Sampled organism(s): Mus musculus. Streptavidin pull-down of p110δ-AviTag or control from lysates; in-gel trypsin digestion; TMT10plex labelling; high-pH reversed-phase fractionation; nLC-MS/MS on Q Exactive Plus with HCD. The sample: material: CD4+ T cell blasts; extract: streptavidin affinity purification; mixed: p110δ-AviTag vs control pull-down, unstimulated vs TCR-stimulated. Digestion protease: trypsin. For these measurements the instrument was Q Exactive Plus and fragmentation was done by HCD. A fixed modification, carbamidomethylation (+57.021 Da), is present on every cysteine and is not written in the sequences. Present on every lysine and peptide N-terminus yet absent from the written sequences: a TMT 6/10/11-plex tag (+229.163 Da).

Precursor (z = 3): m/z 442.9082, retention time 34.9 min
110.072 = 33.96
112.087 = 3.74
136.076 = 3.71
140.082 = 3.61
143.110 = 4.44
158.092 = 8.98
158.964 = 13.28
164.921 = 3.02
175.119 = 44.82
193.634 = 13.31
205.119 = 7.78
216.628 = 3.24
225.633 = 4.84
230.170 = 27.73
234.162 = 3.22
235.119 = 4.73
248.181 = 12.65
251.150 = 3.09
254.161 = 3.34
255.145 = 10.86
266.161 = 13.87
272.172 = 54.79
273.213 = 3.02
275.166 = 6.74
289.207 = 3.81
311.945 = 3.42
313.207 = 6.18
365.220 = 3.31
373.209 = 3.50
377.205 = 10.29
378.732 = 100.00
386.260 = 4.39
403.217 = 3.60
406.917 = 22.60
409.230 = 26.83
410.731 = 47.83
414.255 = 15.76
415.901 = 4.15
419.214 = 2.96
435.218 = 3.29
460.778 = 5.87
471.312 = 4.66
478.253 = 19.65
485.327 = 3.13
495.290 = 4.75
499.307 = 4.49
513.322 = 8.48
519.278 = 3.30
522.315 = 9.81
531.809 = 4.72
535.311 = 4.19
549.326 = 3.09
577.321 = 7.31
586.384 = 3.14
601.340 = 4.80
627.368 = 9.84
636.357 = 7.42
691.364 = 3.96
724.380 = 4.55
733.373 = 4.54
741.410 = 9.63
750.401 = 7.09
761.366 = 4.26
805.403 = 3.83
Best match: M[Oxidation]TVNNLHPR
Match confidence: 0.99
Could also be: none found
Modifications: oxidation on M1; Chemical formula: C53[13C]4H96N17[15N]O16S; Backbone bonds with an ion: 8 of 8; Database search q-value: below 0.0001; Protein's organism: Mus musculus; Observed mass: 1325.703 Da; Order taken from the database: none
Matched peaks:
ion	m/z
immonium H	110.072
immonium R-NH3	112.087
y1-NH3	158.092
y1	175.119
y3(2+)	205.119
whole tag	230.170
y2-H2O	254.161
y2-NH3	255.145
y2	272.172
b1	377.205
y3	409.230
b2-CH4SO	414.255
b2	478.253
b3-CH4SO	513.322
b7-H2O(2+)	519.278
y4	522.315
a3	549.326
b3	577.321
b4-CH4SO	627.368
y5	636.357
b4	691.364
y6-NH3	733.373
b5-CH4SO	741.410
y6	750.401
b5	805.403